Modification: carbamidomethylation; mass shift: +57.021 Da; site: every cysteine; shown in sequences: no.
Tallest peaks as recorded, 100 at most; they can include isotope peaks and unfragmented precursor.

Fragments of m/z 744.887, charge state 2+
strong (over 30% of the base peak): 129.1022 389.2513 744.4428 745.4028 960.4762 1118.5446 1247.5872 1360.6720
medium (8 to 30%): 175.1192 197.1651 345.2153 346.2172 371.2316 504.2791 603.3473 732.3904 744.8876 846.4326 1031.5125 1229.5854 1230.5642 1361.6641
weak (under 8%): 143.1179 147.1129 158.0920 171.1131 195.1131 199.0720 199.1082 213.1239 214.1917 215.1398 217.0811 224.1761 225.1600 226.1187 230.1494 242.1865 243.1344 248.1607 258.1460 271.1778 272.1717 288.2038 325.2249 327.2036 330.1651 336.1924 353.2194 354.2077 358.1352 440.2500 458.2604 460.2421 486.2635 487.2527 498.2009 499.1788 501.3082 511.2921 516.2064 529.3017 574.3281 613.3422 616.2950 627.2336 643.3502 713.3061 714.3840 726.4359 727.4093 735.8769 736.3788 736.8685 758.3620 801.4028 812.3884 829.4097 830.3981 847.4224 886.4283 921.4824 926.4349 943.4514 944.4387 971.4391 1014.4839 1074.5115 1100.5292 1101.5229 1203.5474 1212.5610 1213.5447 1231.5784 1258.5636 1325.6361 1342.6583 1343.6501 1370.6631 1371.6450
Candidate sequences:
  KLESANNEVDTLR, very strong
Elemental formula: C61H105N19O24 | Theoretical neutral mass: 1487.7580 Da | Matched intensity: 63% | Backbone bonds with an ion: 12 of 12 | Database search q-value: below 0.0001 | Measured neutral mass: 1487.759 Da | Order not fixed by the main ion series: none
Interpreted peaks: y1+ 175.12; y2+ 288.20; y3+ 389.25; y4+ 504.28; y5+ 603.35; y6+ 732.39; y7+ 846.43; y8+ 960.48; y9+ 1031.51; y10+ 1118.54; y11+ 1247.59; y12+ 1360.67; b2+ 242.19; b3+ 371.23; b4+ 458.26; b5+ 529.30; b8+ 886.43; b10+ 1100.53; y1-NH3+ 158.09; y2-NH3+ 271.18; y4-H2O+ 486.26; y4-NH3+ 487.25; y6-H2O+ 714.38; y7-NH3+ 829.41; y8-NH3+ 943.45; y9-NH3+ 1014.48; y10-NH3+ 1101.52; y11-H2O+ 1229.59; y11-NH3+ 1230.56; y12-H2O+ 1342.66; y12-NH3+ 1343.65; b2-H2O+ 224.18; b2-NH3+ 225.16; b3-H2O+ 353.22; b4-H2O+ 440.25; b5-H2O+ 511.29; a2+ 214.19; precursor-H2O++ 735.88; precursor-NH3++ 736.38; precursor++ 744.89; internal-ES-H2O 199.07; internal-TL 215.14; internal-ES 217.08; internal-LE 243.13; internal-LES 330.17; internal-NNE 358.14; y11-NH3+ isotope 1231.58; y12+ isotope 1361.66

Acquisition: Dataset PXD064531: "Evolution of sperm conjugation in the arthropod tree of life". Sample conditions: organism: Cuerna striata; material: spermatostyles (pooled from several males); extract: SDS-PAGE gel slice, in-gel tryptic digest; fraction: gel slice 2. Proteolysis: trypsin. These spectra were measured on Orbitrap Fusion Lumos.